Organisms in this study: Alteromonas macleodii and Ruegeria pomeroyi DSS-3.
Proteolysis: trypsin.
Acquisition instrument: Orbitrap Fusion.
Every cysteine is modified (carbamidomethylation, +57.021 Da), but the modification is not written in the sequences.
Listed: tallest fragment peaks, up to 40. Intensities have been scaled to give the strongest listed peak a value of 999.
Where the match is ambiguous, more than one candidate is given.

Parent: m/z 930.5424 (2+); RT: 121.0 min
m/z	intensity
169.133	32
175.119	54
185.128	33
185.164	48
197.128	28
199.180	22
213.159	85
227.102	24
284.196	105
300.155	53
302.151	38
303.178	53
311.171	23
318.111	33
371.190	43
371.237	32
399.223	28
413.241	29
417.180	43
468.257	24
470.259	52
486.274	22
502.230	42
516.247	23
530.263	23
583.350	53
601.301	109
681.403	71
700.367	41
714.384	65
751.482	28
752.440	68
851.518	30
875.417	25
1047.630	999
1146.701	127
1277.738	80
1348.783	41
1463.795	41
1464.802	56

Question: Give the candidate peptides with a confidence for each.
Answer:
1) VLALDAMVPVVAPVNPVR, confident

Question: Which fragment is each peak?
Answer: 175.119 = y1, 371.237 = y3, 681.403 = y6, 752.440 = y7, 1047.630 = y10, 1146.701 = y11, 1277.738 = y12, 1348.783 = y13, 1463.795 = y14, 213.159 = b2, 284.196 = b3, 714.384 = b7, 468.257 = y4-17, 185.164 = a2, 169.133 = int. VP-28, 185.128 = int. LA, 197.128 = int. VP, 300.155 = int. ALD, 302.151 = int. AMV, 311.171 = int. PVN, 318.111 = int. DAM, 371.190 = int. ALDA, 413.241 = int. LALD, 417.180 = int. DAMV, 1464.802 = y14 13C

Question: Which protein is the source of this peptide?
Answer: OmpA domain protein (SPO0055, Q5LWK2, Ruegeria pomeroyi), residues 187 to 204.

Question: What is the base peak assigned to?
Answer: The signal at m/z 1047.630 corresponds to y10, namely the last 10 residues (PVVAPVNPVR), charge 1+.

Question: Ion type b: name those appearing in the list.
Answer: b2, b3 and b7.